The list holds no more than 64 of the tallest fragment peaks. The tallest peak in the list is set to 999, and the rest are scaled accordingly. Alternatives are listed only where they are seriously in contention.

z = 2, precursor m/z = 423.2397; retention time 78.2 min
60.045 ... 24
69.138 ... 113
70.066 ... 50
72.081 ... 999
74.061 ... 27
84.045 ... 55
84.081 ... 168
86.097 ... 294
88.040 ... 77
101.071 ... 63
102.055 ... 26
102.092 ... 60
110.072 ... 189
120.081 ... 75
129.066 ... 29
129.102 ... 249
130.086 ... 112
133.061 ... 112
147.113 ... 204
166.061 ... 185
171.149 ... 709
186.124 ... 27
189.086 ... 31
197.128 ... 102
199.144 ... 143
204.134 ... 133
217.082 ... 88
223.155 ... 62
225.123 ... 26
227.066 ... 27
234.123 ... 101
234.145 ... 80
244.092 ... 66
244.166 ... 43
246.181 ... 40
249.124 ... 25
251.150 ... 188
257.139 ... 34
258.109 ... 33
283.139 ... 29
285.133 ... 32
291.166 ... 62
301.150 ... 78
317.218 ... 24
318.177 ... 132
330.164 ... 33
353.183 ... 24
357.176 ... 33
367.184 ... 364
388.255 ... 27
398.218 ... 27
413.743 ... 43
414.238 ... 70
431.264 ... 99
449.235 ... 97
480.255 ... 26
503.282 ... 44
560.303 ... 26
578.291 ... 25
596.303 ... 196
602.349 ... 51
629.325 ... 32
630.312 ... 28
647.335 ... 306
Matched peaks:
147.113  y1 +K
204.134  y2 +G
318.177  y3 +N
431.264  y4 +L
560.303  y5 +E
647.335  y6 +S
199.144  b2 +VV
129.102  y1-H2O
130.086  y1-NH3
186.124  y2-H2O
301.150  y3-NH3
629.325  y6-H2O
630.312  y6-NH3
171.149  a2
414.238  prec-H2O^2
189.086  internal SE-CO
217.082  internal SE
330.164  internal SEL
357.176  internal ELN
60.045  imm. S
72.081  imm. V
84.045  imm. E-H2O
84.081  imm. K-NH3
86.097  imm. L/I
102.055  imm. E
Match: VVSELNGK
Assignment confidence: 0.99
Not ruled out: none found
Elemental formula: C36H64N10O13
Calculated mass: 844.4654 Da
Mass error: -0.7 ppm
Explained intensity: 59%
Neutral mass: 844.465 Da
Order taken from the database: none
Another precursor seems to contribute: IHFGTSGK/2 at m/z 423.73, with b2 251.150, y3 291.166, b3 398.218, y5 449.235, y6 596.303

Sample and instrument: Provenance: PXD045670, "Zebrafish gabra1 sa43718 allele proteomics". Taxon: Danio rerio. Sample conditions: material: whole brain homogenate. Digestion: trypsin. Acquisition instrument: Q Exactive.